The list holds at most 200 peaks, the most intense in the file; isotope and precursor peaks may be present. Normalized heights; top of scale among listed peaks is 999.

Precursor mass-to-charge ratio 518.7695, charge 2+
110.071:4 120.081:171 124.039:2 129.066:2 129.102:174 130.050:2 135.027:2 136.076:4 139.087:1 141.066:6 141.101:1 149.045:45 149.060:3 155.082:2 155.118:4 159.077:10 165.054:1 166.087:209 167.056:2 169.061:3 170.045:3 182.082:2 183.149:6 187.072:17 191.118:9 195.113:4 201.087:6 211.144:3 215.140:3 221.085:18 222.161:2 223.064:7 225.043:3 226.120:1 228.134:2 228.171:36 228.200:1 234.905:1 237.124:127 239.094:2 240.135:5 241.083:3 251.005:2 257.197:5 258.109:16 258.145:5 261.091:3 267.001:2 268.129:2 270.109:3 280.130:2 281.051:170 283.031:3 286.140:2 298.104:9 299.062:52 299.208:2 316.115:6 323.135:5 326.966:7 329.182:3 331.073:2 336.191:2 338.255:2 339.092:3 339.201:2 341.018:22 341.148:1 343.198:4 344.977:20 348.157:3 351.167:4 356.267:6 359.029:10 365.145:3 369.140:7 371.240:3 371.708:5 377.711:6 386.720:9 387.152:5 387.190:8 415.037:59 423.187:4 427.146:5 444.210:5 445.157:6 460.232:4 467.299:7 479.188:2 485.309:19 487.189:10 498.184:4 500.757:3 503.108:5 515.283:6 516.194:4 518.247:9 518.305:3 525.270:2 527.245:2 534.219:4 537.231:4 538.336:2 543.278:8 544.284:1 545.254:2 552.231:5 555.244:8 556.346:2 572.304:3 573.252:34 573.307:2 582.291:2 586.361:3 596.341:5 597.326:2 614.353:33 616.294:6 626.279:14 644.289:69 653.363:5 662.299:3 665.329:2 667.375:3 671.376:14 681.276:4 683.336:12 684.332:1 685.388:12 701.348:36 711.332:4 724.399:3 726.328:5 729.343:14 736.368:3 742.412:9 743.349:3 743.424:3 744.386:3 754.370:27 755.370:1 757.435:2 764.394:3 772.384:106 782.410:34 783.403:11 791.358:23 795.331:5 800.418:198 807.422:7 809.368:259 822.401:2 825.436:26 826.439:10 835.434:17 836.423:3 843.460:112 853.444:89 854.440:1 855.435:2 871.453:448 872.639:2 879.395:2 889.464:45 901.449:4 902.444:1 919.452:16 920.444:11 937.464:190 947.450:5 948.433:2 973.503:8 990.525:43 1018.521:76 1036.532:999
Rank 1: VKKEEGEAF
Posterior probability: 99%
PTMs: none
Bonds covered: 8 of 8
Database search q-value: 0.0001
Order not shown by the fragments: none
Labelled peaks:
- 1036.532: precursor
- 871.453: b8
- 809.368: y7
- 166.087: y1
- 800.418: b7
- 937.464: y8
- 120.081: imm(F)
- 237.124: y2
- 843.460: a8
- 853.444: b8-H2O
- 228.171: b2
- 782.410: b7-H2O
- 614.353: b5
- 791.358: y7-H2O
- 485.309: b4
- 187.072: internal EG
- 919.452: y8-H2O
- 258.109: internal GEA
- 671.376: b6
- 920.444: y8-NH3
- 159.077: internal EG-CO
- 298.104: internal EEG-H2O
- 387.190: internal KEE
- 467.299: b4-H2O
- 356.267: b3
- 515.283: internal KKEE
- 445.157: internal EEGE
- 201.087: internal EA
- 316.115: internal EEG
- 444.210: internal KEEG
- 653.363: b6-H2O
- 258.145: internal KE
- 552.231: y5
- 387.152: internal EGEA
- 596.341: b5-H2O
- 257.197: internal KK
- 240.135: internal KE-H2O
- 681.276: y6
- 423.187: y4
- 460.232: y8-H2O²⁺
- 534.219: y5-H2O
- 211.144: b2-NH3
- 169.061: internal EG-H2O
- 348.157: y3-H2O
- 586.361: a5
- 336.191: b6²⁺
- 338.255: b3-H2O
- 597.326: b5-NH3
- 854.440: b8-H2O iso1

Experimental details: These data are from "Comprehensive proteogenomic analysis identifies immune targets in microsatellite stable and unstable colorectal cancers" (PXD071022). This one is from Homo sapiens. The sample: material: primary tumor tissue (colon); clinical group: colorectal adenocarcinoma; extract: HLA class I peptides (W6/32 immunoprecipitation). Protease treatment was omitted before the peptides were measured. The mass spectrometer was Orbitrap Ascend.